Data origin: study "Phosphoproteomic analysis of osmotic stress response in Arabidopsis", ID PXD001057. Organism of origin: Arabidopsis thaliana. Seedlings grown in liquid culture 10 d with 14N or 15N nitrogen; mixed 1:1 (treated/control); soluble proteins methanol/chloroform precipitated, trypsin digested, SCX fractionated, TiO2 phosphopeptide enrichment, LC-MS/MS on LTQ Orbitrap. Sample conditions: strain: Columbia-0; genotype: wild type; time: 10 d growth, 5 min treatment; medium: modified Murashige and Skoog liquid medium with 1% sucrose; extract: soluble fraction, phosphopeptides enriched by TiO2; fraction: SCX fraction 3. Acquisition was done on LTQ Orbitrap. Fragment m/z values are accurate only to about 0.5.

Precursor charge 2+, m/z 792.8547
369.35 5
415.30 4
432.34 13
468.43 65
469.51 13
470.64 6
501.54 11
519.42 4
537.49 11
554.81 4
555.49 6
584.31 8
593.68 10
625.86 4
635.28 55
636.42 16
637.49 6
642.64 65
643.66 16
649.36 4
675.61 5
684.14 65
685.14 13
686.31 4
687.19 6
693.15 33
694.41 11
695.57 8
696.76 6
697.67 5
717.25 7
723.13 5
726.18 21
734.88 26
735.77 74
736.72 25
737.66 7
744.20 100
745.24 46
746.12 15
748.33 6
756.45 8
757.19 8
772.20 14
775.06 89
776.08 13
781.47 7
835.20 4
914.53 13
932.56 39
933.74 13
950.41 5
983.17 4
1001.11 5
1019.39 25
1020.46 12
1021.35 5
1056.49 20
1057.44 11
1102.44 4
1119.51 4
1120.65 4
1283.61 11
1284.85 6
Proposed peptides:
- ISTPSS[+79.9663]PSLS[+79.9663]PPVR, 90%
- ISTPS[+79.9663]SPSLS[+79.9663]PPVR, 10%
Modifications: phosphorylation on S6 and phosphorylation on S10 | Molecular formula: C62H107N17O27P2 | Precursor mass error: -3.1 ppm | Cleavages seen: 6 of 13 | Measured neutral mass: 1583.695 Da
Explained peaks, taking the likeliest candidate: 369.35 -> y7-H3PO4^2+ | 468.43 -> y4 | 469.51 -> y4 13C | 501.54 -> y9-H3PO4^2+ | 537.49 -> y5-H3PO4 | 555.49 -> b6-H3PO4 | 593.68 -> y10^2+ or y11-H3PO4^2+ | 635.28 -> y5 | 636.42 -> y5 13C | 642.64 -> y11^2+ | 693.15 -> y12^2+ | 744.20 -> precursor-H3PO4^2+ | 748.33 -> y6 | 914.53 -> y8-H2O | 932.56 -> y8 | 933.74 -> y8 13C | 950.41 -> b9 | 1019.39 -> b10-H3PO4 | 1020.46 -> b10-H3PO4 13C | 1283.61 -> y11